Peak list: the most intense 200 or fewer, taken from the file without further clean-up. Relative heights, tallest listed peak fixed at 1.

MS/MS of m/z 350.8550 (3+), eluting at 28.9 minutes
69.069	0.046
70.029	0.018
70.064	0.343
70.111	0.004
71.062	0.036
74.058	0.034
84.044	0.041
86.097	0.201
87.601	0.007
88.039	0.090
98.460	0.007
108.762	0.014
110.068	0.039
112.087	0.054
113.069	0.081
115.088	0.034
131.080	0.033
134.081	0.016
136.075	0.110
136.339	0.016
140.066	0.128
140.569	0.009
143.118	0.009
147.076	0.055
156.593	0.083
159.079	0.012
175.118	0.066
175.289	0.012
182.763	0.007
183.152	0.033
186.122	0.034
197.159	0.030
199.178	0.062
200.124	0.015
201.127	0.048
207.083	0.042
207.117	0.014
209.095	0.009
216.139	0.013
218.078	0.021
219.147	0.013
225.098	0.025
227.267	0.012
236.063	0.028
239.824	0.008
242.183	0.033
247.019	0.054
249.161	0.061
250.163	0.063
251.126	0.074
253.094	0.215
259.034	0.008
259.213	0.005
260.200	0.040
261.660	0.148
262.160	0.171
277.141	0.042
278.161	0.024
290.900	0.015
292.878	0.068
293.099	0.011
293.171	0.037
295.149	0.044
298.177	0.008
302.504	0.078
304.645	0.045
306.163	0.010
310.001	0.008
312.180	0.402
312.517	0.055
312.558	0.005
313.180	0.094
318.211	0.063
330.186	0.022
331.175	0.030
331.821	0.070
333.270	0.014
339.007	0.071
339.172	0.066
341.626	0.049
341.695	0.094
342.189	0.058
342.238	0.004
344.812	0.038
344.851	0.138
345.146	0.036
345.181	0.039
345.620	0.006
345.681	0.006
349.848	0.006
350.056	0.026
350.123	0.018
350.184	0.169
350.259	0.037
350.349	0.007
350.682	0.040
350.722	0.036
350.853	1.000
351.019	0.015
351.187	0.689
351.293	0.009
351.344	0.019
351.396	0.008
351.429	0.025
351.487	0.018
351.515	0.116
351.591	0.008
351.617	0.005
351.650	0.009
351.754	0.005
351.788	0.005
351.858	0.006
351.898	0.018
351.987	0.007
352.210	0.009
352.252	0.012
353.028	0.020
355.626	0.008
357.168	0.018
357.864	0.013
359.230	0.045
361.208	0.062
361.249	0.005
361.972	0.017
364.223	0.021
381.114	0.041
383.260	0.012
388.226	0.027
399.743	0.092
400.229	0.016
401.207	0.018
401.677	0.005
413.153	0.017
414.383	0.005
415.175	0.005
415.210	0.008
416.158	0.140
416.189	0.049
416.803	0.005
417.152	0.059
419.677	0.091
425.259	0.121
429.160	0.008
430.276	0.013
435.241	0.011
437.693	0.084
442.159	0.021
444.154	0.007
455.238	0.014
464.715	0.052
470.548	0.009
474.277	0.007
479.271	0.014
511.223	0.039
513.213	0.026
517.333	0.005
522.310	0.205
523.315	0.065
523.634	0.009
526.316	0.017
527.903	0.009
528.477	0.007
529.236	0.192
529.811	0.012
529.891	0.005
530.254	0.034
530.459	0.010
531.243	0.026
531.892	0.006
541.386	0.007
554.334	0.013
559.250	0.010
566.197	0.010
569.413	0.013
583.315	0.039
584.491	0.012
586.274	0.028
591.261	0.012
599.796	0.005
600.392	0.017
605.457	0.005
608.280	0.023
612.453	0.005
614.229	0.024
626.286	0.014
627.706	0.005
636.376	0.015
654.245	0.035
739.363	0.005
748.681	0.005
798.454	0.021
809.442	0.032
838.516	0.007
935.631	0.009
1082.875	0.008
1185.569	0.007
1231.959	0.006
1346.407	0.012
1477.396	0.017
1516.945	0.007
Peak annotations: [(175.118, "y1"), (312.180, "y2"), (156.593, "y2++"), (425.259, "y3"), (522.310, "y4"), (261.660, "y4++"), (798.454, "y6"), (399.743, "y6++"), (253.094, "b2"), (416.158, "b3"), (529.236, "b4"), (626.286, "b5"), (739.363, "b6"), (295.149, "y2-NH3"), (511.223, "b4-H2O"), (608.280, "b5-H2O"), (304.645, "b5-H2O++"), (88.039, "a1"), (225.098, "a2"), (344.851, "p-H2O+++"), (345.181, "p-NH3+++"), (350.853, "p+++"), (70.064, "imm. P"), (86.097, "imm. L/I"), (112.087, "imm. R-NH3"), (136.075, "imm. Y"), (351.187, "p+++ iso1"), (523.315, "y4 iso1")]
Potential peptides:
1. DHYLPIHR (confidence 99%)
Formula: C48H71N15O12
Monoisotopic mass: 1049.5407 Da
Cleavages seen: 6 of 7
From protein: ATP synthase subunit beta (L484_025862, W9R2H6)
Position in protein: 185-192
Measured neutral mass: 1049.543 Da

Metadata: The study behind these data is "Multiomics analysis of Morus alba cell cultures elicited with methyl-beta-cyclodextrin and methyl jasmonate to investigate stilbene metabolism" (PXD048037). This one is from Morus alba. Experimental condition: material: suspension culture cells; extract: total protein, phenol extraction, tryptic digest. The proteins were cleaved with trypsin. Fragmentation by CID; spectra measured on 6550 iFunnel Q-TOF LC/MS.